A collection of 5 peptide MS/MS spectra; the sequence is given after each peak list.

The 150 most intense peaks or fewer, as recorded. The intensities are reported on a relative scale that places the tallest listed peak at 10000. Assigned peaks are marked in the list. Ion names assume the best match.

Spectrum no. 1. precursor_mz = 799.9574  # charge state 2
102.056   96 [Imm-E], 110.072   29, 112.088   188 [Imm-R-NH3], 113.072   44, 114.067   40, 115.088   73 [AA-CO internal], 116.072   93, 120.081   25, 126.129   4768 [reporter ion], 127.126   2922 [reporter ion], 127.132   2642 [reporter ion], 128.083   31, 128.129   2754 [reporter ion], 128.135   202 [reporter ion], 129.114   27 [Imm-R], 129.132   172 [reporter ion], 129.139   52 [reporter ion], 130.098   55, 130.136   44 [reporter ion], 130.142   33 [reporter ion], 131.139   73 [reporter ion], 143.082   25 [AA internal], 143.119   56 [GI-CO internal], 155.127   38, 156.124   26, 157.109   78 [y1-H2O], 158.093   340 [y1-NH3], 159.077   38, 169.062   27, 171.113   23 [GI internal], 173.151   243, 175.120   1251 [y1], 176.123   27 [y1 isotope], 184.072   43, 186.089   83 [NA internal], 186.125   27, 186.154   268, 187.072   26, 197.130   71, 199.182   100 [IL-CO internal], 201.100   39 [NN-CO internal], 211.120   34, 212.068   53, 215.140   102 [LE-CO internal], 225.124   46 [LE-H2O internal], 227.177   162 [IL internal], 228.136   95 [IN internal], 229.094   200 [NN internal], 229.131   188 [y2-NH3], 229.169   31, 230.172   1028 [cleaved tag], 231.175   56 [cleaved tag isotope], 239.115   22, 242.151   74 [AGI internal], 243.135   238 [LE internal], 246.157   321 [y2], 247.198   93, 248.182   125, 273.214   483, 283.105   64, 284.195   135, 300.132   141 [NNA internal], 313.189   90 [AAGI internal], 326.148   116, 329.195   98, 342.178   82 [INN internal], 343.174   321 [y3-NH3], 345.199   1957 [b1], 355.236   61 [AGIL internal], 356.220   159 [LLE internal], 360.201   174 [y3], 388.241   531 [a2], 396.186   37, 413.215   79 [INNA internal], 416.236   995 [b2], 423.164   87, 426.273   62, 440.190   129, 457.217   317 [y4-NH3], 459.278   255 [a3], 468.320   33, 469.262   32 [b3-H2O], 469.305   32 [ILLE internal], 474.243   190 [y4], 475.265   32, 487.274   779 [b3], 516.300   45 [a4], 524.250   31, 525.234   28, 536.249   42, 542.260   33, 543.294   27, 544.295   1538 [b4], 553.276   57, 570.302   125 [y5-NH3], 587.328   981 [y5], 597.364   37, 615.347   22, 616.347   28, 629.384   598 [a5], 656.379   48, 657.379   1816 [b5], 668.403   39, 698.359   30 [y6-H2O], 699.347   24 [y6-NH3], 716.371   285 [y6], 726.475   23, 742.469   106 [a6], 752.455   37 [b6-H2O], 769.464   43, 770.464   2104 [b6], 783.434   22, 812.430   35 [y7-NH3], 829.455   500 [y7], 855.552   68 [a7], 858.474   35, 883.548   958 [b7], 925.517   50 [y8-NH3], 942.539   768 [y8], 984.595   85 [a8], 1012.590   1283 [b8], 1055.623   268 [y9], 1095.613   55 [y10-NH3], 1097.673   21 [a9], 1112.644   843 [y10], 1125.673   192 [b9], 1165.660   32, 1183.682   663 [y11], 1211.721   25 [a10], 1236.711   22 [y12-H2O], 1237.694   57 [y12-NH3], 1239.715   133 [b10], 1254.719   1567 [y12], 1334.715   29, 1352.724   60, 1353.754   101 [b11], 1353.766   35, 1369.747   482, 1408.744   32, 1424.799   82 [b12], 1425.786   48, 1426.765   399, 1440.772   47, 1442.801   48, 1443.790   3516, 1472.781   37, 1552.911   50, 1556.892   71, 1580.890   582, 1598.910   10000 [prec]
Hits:
1. [+229.1629]-DAAGILLEINNAR (very strong, 99%)
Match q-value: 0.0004

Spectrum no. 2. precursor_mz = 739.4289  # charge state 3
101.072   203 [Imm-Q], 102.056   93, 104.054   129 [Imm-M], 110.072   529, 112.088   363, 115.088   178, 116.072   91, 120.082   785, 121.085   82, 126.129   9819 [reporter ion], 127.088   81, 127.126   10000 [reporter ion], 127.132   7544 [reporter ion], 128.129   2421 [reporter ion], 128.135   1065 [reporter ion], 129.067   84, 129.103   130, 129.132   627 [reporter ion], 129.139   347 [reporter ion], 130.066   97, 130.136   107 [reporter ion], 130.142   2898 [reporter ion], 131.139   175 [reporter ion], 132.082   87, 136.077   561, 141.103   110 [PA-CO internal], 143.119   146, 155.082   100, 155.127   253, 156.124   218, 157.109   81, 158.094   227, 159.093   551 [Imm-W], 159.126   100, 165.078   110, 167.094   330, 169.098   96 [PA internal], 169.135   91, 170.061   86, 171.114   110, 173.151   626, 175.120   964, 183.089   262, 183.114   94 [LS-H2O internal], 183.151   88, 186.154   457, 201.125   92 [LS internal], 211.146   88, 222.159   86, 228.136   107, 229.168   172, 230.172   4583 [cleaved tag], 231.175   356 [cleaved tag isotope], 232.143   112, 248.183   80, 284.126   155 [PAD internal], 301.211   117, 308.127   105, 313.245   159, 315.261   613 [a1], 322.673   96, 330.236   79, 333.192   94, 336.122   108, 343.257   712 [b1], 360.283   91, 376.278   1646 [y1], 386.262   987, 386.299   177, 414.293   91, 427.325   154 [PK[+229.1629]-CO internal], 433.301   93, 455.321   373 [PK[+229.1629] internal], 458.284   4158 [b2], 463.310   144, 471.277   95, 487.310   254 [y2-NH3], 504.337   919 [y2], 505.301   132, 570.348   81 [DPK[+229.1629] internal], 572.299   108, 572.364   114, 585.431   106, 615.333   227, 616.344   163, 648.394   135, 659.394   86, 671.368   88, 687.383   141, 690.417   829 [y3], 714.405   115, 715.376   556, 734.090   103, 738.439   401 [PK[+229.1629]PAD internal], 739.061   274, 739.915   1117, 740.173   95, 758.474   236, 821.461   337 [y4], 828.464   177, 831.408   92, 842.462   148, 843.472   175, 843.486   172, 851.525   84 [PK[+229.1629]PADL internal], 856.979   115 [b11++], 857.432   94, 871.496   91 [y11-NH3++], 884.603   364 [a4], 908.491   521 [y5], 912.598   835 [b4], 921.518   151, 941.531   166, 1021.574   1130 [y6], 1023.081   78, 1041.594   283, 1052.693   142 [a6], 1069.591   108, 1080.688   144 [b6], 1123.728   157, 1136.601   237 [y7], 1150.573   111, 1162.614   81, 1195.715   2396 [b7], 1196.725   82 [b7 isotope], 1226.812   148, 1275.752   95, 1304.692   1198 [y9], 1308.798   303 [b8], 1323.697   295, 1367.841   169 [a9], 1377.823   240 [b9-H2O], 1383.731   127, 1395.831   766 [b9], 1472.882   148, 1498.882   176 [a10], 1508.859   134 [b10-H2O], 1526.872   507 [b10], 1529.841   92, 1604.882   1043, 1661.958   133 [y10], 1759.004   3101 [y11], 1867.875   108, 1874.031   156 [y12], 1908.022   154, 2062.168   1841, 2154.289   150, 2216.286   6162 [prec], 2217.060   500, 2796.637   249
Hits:
1. [+229.1629]-LDPK[+229.1629]PADLSMWQK[+229.1629] (very strong, 99%)
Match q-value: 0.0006
Taxon: Cupriavidus necator

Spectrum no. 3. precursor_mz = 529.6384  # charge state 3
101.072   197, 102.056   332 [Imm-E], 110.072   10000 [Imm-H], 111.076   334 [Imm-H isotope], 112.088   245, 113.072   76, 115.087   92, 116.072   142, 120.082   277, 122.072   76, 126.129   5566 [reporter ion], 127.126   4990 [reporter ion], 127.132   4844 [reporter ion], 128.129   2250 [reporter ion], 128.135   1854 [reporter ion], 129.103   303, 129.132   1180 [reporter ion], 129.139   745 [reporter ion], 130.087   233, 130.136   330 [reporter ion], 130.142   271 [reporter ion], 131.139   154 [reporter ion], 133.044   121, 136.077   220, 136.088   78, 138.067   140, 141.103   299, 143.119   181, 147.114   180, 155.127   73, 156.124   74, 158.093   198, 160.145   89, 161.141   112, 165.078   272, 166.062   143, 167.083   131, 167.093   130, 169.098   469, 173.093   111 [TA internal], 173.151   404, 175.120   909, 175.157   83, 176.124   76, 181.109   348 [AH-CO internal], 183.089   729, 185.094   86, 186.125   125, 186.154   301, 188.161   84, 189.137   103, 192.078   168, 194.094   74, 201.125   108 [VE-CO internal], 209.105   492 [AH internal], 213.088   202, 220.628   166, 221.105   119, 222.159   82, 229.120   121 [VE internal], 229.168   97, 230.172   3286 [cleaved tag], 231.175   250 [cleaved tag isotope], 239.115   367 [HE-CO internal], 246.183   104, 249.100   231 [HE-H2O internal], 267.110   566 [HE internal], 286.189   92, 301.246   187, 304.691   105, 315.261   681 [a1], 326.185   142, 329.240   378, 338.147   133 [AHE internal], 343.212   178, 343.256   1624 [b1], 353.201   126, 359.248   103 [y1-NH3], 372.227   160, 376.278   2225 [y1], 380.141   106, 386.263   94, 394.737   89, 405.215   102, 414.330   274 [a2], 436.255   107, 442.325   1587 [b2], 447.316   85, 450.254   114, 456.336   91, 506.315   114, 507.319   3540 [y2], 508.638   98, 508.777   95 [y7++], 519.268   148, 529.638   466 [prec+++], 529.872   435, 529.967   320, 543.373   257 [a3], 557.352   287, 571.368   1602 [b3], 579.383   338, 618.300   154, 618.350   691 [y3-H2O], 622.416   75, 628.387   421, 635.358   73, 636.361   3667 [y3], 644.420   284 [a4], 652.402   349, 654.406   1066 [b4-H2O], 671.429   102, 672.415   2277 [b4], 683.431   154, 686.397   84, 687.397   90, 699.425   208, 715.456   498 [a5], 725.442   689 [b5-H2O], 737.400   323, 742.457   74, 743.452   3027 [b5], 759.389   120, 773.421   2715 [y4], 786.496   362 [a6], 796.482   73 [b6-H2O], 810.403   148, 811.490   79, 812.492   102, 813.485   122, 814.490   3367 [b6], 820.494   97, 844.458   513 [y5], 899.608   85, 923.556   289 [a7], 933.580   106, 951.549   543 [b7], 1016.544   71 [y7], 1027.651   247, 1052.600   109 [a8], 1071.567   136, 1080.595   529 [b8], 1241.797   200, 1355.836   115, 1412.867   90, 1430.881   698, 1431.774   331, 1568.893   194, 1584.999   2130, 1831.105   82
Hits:
1. [+229.1629]-LVETAAHEMK[+229.1629] (very strong, 99%)
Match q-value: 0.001
Taxon: Cupriavidus necator

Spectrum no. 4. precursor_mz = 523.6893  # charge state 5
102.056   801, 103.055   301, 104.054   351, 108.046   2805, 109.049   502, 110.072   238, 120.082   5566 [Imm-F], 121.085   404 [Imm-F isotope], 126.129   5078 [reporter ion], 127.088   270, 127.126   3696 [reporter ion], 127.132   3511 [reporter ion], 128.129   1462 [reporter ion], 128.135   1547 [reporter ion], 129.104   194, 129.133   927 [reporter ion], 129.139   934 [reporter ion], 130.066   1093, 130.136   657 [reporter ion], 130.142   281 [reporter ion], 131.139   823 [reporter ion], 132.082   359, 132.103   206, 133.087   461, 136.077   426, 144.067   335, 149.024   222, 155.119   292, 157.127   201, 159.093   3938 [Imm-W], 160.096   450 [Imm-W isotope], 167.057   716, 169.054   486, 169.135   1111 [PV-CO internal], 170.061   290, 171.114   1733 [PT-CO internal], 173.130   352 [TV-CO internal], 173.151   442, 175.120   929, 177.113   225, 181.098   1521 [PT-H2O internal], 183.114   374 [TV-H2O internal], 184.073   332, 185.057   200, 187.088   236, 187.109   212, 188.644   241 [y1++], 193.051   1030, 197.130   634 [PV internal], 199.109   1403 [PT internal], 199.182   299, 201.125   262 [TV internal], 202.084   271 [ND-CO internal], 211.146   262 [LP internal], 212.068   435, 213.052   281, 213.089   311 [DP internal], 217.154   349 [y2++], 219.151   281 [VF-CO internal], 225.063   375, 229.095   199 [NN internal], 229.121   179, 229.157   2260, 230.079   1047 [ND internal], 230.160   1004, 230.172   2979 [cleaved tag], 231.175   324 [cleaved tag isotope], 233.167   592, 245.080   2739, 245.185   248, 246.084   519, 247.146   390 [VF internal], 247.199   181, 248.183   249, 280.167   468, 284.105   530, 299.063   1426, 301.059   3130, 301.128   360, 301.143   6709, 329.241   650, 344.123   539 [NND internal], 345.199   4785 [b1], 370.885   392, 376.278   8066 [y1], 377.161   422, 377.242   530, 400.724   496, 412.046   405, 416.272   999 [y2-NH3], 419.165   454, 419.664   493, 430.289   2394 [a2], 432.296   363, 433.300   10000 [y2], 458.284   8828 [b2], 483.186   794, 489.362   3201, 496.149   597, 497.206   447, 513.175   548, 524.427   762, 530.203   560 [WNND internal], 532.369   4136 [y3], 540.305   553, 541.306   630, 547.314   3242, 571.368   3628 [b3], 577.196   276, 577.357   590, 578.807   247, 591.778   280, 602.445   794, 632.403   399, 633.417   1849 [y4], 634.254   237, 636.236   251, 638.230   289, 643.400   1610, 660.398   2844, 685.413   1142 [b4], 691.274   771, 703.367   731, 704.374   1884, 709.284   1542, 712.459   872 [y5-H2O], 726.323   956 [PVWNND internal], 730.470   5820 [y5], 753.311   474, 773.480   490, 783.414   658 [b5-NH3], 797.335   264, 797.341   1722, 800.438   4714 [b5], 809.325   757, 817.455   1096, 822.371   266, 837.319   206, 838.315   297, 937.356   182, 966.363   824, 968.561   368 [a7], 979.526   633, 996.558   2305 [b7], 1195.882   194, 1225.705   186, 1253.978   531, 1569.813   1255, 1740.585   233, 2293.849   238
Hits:
1. [+229.1629]-DLINDPVWNNDVFLPTVGK[+229.1629] (very strong, 99%)
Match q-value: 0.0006
Taxon: Cupriavidus necator

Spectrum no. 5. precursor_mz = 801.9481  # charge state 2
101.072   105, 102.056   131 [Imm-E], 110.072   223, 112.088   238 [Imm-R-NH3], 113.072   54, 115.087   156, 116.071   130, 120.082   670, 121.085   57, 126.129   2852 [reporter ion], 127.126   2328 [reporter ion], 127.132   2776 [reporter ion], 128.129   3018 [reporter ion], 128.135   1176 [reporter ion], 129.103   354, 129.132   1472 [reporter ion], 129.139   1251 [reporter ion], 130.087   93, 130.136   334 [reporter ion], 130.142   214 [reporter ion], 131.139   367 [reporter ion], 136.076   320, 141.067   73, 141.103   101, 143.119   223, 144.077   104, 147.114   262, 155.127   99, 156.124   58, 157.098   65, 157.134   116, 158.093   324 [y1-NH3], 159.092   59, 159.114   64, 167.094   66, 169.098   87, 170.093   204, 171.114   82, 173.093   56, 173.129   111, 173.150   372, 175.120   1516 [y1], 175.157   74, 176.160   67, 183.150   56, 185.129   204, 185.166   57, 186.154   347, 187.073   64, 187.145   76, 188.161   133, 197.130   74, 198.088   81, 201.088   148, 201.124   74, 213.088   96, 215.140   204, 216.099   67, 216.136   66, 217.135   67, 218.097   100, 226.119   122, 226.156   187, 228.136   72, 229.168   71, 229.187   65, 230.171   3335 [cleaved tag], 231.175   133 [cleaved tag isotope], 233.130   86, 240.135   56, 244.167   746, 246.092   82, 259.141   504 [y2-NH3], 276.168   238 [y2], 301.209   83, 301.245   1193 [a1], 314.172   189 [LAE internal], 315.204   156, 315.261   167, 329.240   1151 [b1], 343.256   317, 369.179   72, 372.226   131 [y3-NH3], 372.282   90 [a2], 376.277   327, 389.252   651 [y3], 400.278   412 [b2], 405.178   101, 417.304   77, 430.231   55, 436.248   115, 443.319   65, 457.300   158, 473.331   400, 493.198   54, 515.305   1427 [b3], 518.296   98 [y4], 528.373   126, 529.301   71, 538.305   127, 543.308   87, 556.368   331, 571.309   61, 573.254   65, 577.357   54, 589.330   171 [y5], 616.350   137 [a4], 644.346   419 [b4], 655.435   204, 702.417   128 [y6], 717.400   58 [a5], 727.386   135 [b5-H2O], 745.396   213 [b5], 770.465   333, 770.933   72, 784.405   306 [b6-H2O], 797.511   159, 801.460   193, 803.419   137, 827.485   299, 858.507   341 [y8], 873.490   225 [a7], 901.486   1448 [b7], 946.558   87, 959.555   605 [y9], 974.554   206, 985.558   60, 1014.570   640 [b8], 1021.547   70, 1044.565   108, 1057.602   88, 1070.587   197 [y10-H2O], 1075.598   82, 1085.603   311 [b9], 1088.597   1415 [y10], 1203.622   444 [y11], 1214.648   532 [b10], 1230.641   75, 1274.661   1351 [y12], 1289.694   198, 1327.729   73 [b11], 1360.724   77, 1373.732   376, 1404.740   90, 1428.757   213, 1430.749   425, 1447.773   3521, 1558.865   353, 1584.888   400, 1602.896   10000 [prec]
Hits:
1. [+229.1629]-VADETGVLAEITR (very strong, 99%)
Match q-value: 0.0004
Taxon: Cupriavidus necator

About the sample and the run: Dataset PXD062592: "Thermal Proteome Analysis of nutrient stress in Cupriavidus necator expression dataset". Sampled organism(s): Cupriavidus necator H16. The study examines how Cupriavidus necator H16 responds to nitrogen limitation, which induces PHA bioplastic production. Cells were grown 48 h in minimal gluconate medium with full or limited ammonium. They were compared by expression proteomics and by TMT-labelled thermal proteome profiling of intact cells across a heat gradient. Digestion protease: trypsin. Which instrument? Q Exactive. Fragment m/z values are singly charged equivalents where a charge could be assigned, and as recorded otherwise.